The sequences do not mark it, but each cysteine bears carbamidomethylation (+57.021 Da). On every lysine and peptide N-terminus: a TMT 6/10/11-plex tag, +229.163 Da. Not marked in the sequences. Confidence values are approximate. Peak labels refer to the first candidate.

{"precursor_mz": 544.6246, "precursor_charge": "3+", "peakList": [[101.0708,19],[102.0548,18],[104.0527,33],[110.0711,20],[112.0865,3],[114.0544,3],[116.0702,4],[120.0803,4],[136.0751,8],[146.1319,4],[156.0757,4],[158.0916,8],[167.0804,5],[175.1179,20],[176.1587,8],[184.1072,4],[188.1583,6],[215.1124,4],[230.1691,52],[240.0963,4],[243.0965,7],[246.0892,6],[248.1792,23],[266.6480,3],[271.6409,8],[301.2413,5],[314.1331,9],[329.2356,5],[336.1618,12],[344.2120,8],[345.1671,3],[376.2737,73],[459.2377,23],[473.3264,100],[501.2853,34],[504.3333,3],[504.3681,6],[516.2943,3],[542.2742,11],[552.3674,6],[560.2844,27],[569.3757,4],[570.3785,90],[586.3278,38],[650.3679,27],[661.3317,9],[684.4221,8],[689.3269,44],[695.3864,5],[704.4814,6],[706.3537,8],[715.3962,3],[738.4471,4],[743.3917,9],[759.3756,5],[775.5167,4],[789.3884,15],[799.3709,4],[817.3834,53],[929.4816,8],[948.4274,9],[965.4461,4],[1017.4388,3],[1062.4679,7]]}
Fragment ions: 473.3264 y2 | 570.3785 y3 | 376.2737 y1 | 817.3834 b5 | 230.1691 cleaved tag | 689.3269 b4 | 104.0527 imm. M | 560.2844 b3 | 459.2377 b2 | 101.0708 imm. Q | 102.0548 imm. E | 789.3884 a5 | 542.2742 b3-18 | 661.3317 a4 | 948.4274 b6 | 344.2120 b1 | 684.4221 y4 | 1062.4679 b7 | 552.3674 y3-18 | 246.0892 internal-MN | 799.3709 b5-18
Rank 1: NDTEQMNPPK
Assignment confidence: probable, 90%
Modifications: only the fixed ones
Theoretical neutral mass: 1630.8391 Da
Backbone bonds with an ion: 9 of 9
Precursor neutral mass: 1630.852 Da
Order not shown by the fragments: none

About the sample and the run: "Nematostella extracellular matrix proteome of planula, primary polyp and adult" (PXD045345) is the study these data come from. Organism of origin: Nematostella vectensis. Recorded for this sample: material: decellularized mesoglea (extracellular matrix). The proteins underwent trypsin digestion. Measured on Q Exactive.